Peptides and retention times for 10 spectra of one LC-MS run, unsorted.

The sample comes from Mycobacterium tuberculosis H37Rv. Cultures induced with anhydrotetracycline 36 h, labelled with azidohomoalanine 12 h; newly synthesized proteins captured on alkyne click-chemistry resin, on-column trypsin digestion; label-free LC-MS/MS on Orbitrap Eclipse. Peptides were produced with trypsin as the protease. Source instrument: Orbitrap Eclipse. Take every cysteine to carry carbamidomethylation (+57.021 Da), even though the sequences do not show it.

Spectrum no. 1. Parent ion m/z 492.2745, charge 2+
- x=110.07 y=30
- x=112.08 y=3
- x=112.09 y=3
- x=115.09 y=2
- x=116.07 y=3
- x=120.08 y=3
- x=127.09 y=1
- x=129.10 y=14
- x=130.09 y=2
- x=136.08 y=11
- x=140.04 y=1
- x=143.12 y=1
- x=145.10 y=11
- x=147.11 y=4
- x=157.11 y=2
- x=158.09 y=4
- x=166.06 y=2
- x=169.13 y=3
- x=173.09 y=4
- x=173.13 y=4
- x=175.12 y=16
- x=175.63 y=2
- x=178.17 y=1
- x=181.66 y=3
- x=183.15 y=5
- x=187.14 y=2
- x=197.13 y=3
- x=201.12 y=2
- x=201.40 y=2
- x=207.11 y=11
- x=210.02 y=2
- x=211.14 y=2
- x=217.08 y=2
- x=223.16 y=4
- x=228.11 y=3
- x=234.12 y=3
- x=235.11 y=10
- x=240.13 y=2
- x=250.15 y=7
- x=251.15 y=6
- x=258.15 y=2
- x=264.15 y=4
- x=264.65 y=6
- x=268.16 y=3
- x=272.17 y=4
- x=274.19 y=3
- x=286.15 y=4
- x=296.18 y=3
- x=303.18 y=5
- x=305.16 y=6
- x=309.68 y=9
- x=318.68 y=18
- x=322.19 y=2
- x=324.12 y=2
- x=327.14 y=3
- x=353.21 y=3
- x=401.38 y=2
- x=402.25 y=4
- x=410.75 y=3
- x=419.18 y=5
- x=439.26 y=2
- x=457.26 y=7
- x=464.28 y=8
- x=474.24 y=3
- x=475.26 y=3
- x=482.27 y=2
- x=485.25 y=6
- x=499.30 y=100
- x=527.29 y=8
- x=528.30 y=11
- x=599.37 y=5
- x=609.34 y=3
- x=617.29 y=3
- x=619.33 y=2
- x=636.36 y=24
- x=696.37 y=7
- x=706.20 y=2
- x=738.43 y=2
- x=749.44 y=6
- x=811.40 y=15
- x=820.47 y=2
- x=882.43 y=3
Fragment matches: y5 = 499.30 | H immonium = 110.07 | y6 = 636.36 | y6++ = 318.68 | y1 = 175.12 | Y immonium = 136.08 | a2 = 207.11 | b2 = 235.11 | a4 = 457.26 | y5++ = 250.15 | y7 = 749.44 | IH internal = 251.15 | b4 = 485.25 | y3 = 303.18 | y1-NH3 = 158.09 | y4 = 402.25 | IH-CO internal = 223.16 | y3-NH3 = 286.15 | y8++ = 410.75 | b4-H2O++ = 234.12 | PV-CO internal = 169.13 | PV internal = 197.13 | PVA internal = 268.16 | R-NH3 immonium = 112.09 | y5-NH3 = 482.27 | y8 = 820.47 | y1-H2O = 157.11 | y6-NH3 = 619.33
Interpretation: YAIHPVAGR
Probability correct: 99%
tR = 39.1 min

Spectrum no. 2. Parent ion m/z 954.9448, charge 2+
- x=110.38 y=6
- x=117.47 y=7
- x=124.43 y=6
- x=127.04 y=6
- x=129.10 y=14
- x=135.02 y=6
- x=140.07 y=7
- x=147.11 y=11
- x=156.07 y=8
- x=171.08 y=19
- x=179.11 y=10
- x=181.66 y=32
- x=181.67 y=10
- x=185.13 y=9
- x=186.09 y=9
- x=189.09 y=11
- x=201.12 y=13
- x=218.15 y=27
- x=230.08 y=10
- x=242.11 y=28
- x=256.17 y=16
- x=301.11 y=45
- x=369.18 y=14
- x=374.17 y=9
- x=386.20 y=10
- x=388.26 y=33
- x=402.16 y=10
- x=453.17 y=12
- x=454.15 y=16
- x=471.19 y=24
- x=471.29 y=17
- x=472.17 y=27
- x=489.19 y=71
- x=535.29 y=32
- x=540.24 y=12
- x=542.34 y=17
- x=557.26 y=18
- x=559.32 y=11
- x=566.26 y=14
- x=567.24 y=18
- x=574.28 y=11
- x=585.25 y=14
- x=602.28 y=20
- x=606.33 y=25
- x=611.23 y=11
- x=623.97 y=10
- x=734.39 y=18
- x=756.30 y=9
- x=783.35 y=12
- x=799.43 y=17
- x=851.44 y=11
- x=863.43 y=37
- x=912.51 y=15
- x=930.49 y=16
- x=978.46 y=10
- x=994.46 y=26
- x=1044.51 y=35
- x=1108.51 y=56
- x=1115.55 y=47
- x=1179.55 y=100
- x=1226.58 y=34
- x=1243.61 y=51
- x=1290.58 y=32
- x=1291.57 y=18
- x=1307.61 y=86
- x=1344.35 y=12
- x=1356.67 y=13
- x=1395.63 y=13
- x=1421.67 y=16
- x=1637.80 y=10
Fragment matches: y11 = 1179.55 | y12 = 1307.61 | b5 = 489.19 | y10 = 1108.51 | y12-CH4SO = 1243.61 | y11-CH4SO = 1115.55 | AND internal = 301.11 | y8 = 863.43 | y10-CH4SO = 1044.51 | y4 = 388.26 | y12-NH3 = 1290.58 | y5 = 535.29 | b3-H2O = 242.11 | y2 = 218.15 | b5-NH3 = 472.17 | y9 = 994.46 | y6 = 606.33 | b5-H2O = 471.19 | b6 = 602.28 | b2-H2O = 171.08 | y7 = 734.39 | y5-CH4SO = 471.29 | b6-NH3 = 585.25 | y1-H2O = 129.10 | y2-NH3 = 201.12 | b8-H2O = 783.35 | b2 = 189.09 | y1 = 147.11 | a6 = 574.28 | TAND internal = 402.16 | ND internal = 230.08 | AN internal = 186.09 | IA internal = 185.13 | b4 = 374.17
Interpretation: STANDIQANMEQAM(+15.99)GIAK
Probability correct: 99%
tR = 70.4 min

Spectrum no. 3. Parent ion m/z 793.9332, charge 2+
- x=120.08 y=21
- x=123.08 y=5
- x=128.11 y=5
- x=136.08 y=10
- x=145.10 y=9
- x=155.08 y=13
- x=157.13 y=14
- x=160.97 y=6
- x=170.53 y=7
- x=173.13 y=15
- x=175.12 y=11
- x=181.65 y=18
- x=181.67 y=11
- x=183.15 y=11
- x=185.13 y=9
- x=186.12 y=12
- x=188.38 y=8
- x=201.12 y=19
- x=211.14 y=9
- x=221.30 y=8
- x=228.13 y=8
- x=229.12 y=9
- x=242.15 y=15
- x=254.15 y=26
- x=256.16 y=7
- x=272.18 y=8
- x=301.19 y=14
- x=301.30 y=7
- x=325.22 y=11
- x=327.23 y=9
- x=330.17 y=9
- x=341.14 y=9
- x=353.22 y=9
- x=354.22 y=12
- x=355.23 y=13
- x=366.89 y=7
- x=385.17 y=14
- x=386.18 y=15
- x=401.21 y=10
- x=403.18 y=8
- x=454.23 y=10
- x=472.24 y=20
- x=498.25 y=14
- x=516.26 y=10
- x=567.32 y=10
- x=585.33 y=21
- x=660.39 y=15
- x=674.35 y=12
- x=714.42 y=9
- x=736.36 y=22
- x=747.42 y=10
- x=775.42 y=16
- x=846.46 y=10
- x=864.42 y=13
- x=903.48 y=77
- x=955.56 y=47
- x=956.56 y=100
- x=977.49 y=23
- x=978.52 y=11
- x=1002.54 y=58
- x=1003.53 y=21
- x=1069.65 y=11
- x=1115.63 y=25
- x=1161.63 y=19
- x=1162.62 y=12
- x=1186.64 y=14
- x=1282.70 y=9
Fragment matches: y9 = 903.48 | y10 = 1002.54 | y11 = 1115.63 | b6 = 585.33 | b5 = 472.24 | y7 = 775.42 | y6 = 660.39 | y1 = 175.12 | y8 = 846.46 | b4 = 401.21 | b6-H2O = 567.32 | b5-H2O = 454.23 | b3 = 330.17 | VGA internal = 228.13
Interpretation: TDLAALVGADLAVMAR
Probability correct: 99%
tR = 115.3 min

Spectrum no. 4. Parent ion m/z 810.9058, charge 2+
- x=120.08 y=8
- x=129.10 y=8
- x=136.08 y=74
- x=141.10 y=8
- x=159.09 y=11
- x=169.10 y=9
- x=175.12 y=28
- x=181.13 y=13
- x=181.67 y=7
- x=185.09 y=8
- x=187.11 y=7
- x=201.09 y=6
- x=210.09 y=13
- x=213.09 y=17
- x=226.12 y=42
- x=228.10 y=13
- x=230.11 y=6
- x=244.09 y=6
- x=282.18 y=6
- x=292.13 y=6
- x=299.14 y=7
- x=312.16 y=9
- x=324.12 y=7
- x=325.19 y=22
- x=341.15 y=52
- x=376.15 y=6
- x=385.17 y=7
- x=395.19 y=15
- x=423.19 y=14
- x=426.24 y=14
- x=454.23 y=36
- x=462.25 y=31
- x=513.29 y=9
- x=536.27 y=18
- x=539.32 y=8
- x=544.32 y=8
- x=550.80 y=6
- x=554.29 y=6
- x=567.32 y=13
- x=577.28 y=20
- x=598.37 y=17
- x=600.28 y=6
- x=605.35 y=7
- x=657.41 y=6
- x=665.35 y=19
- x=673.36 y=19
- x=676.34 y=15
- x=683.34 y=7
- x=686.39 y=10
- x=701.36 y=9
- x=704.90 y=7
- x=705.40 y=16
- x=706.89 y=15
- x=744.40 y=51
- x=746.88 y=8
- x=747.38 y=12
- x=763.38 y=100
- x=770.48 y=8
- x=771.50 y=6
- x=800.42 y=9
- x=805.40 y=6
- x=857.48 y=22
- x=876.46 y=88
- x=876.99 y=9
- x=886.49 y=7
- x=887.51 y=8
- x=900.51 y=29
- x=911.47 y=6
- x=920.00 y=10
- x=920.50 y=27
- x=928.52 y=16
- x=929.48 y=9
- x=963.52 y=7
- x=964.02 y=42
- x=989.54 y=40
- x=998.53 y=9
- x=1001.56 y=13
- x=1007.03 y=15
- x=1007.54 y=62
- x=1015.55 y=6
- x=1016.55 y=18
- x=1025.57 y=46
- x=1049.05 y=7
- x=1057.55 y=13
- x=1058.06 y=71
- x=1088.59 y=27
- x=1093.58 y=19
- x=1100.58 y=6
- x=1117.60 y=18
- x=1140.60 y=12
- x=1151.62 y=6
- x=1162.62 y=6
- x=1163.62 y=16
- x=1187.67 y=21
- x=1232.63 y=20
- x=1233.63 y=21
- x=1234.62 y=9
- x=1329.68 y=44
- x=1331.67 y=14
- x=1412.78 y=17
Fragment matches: y6 = 763.38 | y7 = 876.46 | Y immonium = 136.08 | PDQ internal = 341.15 | y11 = 1329.68 | y8 = 989.54 | PDQL internal = 454.23 | y3 = 462.25 | y1 = 175.12 | y10 M+1 = 1233.63 | y4 = 577.28 | y10 = 1232.63 | y11++ = 665.35 | y9 = 1117.60 | y5 = 676.34 | PDQLI internal = 567.32 | y12++ M+1 = 747.38 | W immonium = 159.09 | y12++ = 746.88 | b3 = 292.13 | YPD internal = 376.15 | y9-NH3 = 1100.58
Interpretation: GAYPDQLISVDTWR
Probability correct: 99%
tR = 96.0 min

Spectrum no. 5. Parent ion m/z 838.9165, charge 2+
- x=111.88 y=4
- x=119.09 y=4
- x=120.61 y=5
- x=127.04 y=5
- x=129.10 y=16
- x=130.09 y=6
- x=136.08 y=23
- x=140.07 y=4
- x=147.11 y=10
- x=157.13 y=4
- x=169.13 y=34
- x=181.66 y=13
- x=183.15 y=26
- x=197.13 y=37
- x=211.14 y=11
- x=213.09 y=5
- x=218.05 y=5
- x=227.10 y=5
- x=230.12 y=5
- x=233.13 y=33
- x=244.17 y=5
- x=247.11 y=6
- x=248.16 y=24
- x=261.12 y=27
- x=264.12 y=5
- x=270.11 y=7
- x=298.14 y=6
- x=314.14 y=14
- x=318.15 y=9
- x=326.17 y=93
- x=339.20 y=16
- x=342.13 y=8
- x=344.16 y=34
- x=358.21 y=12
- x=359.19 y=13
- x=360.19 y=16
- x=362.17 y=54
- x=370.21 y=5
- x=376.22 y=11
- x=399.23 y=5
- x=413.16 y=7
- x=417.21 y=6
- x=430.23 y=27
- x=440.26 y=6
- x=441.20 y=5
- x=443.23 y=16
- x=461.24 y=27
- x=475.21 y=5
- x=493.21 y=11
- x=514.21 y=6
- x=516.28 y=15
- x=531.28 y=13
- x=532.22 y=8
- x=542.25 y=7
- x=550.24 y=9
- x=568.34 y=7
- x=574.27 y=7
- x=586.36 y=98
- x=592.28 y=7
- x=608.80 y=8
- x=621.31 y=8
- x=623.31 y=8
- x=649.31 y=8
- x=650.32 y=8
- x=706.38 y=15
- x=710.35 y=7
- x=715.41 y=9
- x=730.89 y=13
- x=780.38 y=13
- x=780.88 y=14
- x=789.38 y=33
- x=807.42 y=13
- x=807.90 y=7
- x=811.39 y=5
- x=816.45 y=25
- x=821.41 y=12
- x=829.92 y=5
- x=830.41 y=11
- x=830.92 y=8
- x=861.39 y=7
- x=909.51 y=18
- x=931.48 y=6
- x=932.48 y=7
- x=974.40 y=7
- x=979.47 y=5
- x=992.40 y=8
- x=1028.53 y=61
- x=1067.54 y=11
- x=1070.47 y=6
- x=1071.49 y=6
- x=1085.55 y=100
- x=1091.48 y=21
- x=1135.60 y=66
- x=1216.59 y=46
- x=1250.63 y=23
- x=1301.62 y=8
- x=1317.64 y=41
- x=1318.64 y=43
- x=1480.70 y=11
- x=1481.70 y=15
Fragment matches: y10 = 1085.55 | y5 = 586.36 | y9 = 1028.53 | PYT internal = 362.17 | y11 = 1216.59 | y12 M+1 = 1318.64 | y12 = 1317.64 | b2 = 197.13 | PYT-H2O internal = 344.16 | a2 = 169.13 | y14++ = 789.38 | PY-CO internal = 233.13 | b4 = 461.24 | PY internal = 261.12 | PL-CO internal = 183.15 | y7 = 816.45 | y2 = 248.16 | Y immonium = 136.08 | b10 = 1091.48 | b3 = 360.19 | b4-H2O = 443.23 | y1-H2O = 129.10 | PLQ internal = 339.20 | y13 M+1 = 1481.70 | y14-H2O++ M+1 = 780.88 | PDT internal = 314.14 | y3-NH3 = 359.19 | y14-H2O++ = 780.38 | y3-H2O = 358.21 | PL internal = 211.14 | p-NH3++ = 830.41 | y10-H2O = 1067.54 | y3 = 376.22 | y13 = 1480.70 | PYTM internal = 493.21 | y1 = 147.11 | PYTMG internal = 550.24 | y6 = 715.41 | b12 = 1301.62 | y12-H2O++ = 650.32 | b6 = 649.31 | a6 = 621.31 | y11++ = 608.80 | b5 = 592.28 | b5-H2O = 574.27 | GPD internal = 270.11 | b8 = 861.39 | y8 M+1 = 932.48 | y5-H2O = 568.34 | y8 = 931.48 | y1-NH3 = 130.09 | p-H2O++ = 829.92 | EP internal = 227.10 | QT internal = 230.12 | PD internal = 213.09
Interpretation: VPYTMGPDTEPLQTK
Probability correct: 99%
tR = 68.7 min

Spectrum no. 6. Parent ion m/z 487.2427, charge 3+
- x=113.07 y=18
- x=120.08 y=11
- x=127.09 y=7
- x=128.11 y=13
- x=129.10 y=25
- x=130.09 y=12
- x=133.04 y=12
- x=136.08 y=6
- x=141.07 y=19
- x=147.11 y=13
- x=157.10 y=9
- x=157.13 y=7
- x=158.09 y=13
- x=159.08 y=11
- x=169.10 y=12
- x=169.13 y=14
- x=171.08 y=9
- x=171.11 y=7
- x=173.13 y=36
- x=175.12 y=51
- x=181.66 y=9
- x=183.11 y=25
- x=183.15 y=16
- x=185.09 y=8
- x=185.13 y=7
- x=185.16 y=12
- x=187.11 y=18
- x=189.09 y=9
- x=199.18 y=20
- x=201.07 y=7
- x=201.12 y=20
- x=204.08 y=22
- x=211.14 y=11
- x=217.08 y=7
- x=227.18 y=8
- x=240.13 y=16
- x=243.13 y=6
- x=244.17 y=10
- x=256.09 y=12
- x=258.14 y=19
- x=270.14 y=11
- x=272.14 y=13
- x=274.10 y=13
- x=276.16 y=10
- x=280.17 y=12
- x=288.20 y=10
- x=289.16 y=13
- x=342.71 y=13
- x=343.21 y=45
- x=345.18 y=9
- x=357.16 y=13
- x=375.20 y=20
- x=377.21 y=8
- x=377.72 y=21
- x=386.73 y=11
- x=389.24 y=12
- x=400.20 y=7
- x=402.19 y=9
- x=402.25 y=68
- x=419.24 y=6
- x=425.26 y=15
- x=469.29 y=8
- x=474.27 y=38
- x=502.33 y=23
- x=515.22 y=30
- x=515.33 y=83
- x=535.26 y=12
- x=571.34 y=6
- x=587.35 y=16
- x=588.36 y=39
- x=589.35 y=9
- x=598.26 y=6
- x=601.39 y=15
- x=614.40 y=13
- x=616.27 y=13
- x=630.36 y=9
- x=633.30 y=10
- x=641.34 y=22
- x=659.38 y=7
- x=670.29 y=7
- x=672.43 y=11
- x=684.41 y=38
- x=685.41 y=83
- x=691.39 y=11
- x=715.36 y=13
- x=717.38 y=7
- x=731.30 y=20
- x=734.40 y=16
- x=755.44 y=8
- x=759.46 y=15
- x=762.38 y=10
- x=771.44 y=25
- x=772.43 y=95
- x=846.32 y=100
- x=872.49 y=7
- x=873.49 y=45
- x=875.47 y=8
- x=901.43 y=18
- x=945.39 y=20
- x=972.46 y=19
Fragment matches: b8 = 846.32 | y4 = 515.33 | y3 = 402.25 | y1 = 175.12 | b5 = 515.22 | b9 = 945.39 | b7 = 731.30 | y1-NH3 = 158.09 | b6 = 616.27 | y5 = 614.40 | y2-NH3 = 272.14 | y2 = 289.16 | b4 = 400.20 | b6-H2O = 598.26
Interpretation: GRADDTDDVILNR
Probability correct: 99%
Probable co-eluting peptide: EKQDTTSAVLLEK (3+, m/z 487.93): y1 = 147.11 | b2 = 258.14 | y2 = 276.16 | y3 = 389.24 | y4 = 502.33 | y5 = 601.39 | y6 = 672.43 | y7 = 759.46
tR = 48.6 min

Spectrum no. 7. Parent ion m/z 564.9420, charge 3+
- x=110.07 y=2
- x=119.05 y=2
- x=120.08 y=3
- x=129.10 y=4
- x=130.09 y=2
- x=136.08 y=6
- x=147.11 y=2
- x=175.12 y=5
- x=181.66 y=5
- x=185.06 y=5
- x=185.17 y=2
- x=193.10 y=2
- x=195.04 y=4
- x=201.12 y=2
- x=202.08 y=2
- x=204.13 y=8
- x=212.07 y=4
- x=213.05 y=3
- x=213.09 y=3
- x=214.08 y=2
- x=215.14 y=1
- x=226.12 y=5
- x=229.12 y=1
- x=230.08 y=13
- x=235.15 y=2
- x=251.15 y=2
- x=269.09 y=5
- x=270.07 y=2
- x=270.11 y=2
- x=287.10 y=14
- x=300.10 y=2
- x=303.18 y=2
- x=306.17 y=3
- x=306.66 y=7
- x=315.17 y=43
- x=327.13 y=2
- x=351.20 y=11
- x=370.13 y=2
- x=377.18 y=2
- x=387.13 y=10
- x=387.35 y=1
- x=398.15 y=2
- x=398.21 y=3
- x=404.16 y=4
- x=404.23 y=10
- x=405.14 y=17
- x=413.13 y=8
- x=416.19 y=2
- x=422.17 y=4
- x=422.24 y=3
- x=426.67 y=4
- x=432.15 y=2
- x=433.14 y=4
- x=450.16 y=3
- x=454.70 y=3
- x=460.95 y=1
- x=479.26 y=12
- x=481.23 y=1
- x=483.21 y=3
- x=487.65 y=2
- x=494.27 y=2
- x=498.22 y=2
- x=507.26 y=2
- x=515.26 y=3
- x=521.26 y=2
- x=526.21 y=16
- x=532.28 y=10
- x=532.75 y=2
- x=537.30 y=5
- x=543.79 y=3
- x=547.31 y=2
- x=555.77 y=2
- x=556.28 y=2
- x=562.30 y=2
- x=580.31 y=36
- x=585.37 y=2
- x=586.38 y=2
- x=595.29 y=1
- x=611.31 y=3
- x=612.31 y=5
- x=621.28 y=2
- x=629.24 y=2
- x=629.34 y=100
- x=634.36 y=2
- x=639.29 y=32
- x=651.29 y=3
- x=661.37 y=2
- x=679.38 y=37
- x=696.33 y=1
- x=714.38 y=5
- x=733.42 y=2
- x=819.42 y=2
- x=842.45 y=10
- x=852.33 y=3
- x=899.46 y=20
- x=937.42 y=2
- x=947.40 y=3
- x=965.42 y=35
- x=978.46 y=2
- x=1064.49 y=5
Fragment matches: y5 = 629.34 | y5++ = 315.17 | b9 = 965.42 | b5 = 639.29 | b4 = 526.21 | y4 = 532.28 | y3 = 404.23 | y8 = 842.45 | b3 = 413.13 | y5-NH3++ = 306.66 | b10 = 1064.49 | y1 = 175.12 | y5-NH3 = 612.31 | PQ internal = 226.12 | b8++ = 454.70 | y4-NH3 = 515.26 | b9++ = 483.21 | b9-H2O = 947.40 | y5-H2O++ = 306.17 | PD internal = 213.09 | b5-H2O = 621.28 | a4 = 498.22 | a9 = 937.42 | y2 = 303.18 | b10++ = 532.75 | PDGG internal = 327.13 | H immonium = 110.07
Interpretation: CDHLLPDGGVPQTQR
Probability correct: 99%
Probable co-eluting peptide: DNGYVTGAFGK (2+, m/z 564.77): y1 = 147.11 | y2 = 204.13 | b2 = 230.08 | b3 = 287.10 | y3 = 351.20 | y4 = 422.24 | b4 = 450.16 | y5 = 479.26 | y6 = 580.31 | y7 = 679.38 | y9 = 899.46
tR = 57.8 min

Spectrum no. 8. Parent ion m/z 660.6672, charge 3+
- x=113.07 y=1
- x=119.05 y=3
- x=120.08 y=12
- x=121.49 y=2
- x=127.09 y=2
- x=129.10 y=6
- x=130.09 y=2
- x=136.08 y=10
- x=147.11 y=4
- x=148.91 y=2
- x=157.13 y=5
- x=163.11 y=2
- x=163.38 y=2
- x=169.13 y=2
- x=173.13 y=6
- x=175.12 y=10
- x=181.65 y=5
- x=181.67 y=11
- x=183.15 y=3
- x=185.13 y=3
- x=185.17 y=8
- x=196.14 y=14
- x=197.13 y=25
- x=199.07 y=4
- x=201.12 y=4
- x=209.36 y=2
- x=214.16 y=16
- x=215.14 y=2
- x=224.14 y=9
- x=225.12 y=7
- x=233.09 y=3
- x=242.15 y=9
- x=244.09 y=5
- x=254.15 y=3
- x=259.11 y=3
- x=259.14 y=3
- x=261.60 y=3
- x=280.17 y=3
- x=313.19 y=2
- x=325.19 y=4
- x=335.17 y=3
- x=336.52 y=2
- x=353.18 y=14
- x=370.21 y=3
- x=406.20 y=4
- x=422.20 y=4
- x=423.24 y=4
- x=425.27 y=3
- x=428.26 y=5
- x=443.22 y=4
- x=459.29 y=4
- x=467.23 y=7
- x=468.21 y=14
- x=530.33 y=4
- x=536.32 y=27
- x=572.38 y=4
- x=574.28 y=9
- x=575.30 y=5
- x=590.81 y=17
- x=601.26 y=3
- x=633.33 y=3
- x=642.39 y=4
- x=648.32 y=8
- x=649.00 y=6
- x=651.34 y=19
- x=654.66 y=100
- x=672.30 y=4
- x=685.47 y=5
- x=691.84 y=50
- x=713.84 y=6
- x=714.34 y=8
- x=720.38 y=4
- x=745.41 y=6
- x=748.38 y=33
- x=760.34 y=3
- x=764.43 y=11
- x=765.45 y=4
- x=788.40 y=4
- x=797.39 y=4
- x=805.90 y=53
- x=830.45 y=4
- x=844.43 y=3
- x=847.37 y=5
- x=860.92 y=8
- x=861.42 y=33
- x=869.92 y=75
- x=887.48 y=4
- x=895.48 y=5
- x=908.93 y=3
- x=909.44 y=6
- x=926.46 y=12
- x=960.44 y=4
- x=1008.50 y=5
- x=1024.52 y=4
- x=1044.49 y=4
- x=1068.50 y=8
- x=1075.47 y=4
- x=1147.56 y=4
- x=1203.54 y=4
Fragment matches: p-H2O+++ = 654.66 | y14++ = 869.92 | y13++ = 805.90 | y11++ = 691.84 | y12++ = 748.38 | y14-NH3++ = 861.42 | y4 = 536.32 | y5 = 651.34 | y9++ = 590.81 | a2 = 214.16 | b3-NH3 = 353.18 | b4-NH3 = 468.21 | F immonium = 120.08 | y15++ = 926.46 | y6 = 764.43 | y1 = 175.12 | b2 = 242.15 | b2-H2O = 224.14 | b12-NH3++ = 714.34 | y10++ = 648.32 | b9-NH3 = 1068.50 | y14-H2O++ = 860.92 | b4-H2O = 467.23 | b2-NH3 = 225.12 | LS-CO internal = 173.13 | b12-H2O++ = 713.84 | QD internal = 244.09 | y7 = 895.48 | LS internal = 201.12 | y3-NH3 = 406.20 | y3 = 423.24 | y13-NH3++ = 797.39 | y8 = 1024.52 | b3 = 370.21 | y2-NH3 = 259.14 | y5-H2O = 633.33
Interpretation: QLQDLSDREMLDLFTR
Probability correct: 99%
tR = 102.6 min

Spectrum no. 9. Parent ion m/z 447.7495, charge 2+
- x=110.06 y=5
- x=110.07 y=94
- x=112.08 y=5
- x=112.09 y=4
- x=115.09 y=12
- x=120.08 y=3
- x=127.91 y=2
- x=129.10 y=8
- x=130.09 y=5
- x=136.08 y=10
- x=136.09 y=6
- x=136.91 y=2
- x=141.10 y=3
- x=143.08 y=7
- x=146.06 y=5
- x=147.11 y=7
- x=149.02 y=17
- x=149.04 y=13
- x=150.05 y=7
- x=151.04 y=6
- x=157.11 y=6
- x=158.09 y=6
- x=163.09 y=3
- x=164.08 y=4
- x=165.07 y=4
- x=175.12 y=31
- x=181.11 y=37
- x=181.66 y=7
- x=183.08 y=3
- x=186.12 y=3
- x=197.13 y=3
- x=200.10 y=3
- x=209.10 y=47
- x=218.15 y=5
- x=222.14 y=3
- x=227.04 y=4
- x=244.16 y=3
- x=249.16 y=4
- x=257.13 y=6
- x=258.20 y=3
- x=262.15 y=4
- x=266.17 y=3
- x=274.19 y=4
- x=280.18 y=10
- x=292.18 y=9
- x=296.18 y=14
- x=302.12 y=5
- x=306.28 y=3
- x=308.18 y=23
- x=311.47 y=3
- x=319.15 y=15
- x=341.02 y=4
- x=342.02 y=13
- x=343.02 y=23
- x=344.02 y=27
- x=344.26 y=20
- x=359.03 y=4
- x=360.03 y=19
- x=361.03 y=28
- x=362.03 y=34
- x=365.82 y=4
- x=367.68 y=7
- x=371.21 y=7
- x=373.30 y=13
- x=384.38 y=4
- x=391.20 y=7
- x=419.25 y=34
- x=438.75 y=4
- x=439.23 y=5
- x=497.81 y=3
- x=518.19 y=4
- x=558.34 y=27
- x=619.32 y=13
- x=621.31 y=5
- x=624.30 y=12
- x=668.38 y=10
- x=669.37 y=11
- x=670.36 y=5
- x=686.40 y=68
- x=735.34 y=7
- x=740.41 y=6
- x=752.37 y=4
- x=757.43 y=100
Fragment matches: y7 = 757.43 | H immonium = 110.07 | y6 = 686.40 | b2 = 209.10 | a2 = 181.11 | y1 = 175.12 | y5 = 558.34 | b3-H2O = 319.15 | y6-NH3 = 669.37 | y3-NH3 = 371.21 | y7-NH3 = 740.41 | AQG internal = 257.13 | y1-H2O = 157.11 | y1-NH3 = 158.09 | p-NH3++ = 439.23 | b6 = 621.31 | p-H2O++ = 438.75 | y2 = 274.19 | R-NH3 immonium = 112.09 | AQ internal = 200.10
Interpretation: HAQGLNVR
Probability correct: 99%
tR = 25.9 min

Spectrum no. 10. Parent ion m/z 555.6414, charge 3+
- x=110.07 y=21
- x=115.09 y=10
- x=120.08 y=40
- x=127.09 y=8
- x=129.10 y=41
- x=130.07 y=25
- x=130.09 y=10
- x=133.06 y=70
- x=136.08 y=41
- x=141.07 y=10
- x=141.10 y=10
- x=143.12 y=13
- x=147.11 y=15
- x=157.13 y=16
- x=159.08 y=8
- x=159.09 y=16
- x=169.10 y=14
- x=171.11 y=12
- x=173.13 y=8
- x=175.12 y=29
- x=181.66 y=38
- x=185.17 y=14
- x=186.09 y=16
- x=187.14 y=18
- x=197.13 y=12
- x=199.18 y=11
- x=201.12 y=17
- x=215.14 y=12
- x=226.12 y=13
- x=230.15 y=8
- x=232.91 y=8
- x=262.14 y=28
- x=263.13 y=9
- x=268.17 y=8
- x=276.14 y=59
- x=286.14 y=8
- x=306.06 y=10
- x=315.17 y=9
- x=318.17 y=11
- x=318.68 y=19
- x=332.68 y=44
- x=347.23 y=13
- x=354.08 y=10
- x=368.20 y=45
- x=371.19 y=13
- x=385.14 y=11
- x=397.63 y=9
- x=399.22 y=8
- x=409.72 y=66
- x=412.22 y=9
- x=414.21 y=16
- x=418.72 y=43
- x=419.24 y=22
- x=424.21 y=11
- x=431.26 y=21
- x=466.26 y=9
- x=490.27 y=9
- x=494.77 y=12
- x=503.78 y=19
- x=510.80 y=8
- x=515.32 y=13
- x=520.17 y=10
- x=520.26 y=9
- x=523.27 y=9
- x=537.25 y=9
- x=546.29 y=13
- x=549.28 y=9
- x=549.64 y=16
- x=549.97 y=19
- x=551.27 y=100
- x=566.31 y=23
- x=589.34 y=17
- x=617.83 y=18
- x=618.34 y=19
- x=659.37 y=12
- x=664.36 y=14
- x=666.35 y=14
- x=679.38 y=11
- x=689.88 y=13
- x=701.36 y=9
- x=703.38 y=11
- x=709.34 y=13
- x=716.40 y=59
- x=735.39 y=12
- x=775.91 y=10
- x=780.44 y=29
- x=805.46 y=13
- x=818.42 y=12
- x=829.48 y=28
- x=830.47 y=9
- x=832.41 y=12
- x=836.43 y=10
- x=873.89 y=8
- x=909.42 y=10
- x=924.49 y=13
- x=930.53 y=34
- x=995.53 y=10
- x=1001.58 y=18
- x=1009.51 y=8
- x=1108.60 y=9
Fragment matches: b4 = 551.27 | b7-H2O++ = 409.72 | b4++ = 276.14 | y7 = 716.40 | b6++ = 368.20 | b5++ = 332.68 | b7++ = 418.72 | y1-H2O = 129.10 | y9 = 930.53 | y8 = 829.48 | H immonium = 110.07 | y4 = 431.26 | p-NH3+++ = 549.97 | b9++ = 503.78 | b11++ M+1 = 618.34 | TL-CO internal = 187.14 | b11++ = 617.83 | y10 = 1001.58 | p-H2O+++ = 549.64 | b3 = 414.21 | y1 = 147.11 | b5 = 664.36 | y5 = 546.29 | LG-CO internal = 143.12 | TL internal = 215.14 | b7-H2O = 818.42 | b9-H2O++ = 494.77 | LG internal = 171.11 | TL-H2O internal = 197.13 | y6 = 659.37 | b6 = 735.39 | y3 = 318.17 | b7 = 836.43 | y1-NH3 = 130.09 | b8-H2O++ = 466.26 | LGLD internal = 399.22
Interpretation: RQEHLATLGLDLGNK
Probability correct: 99%
tR = 88.7 min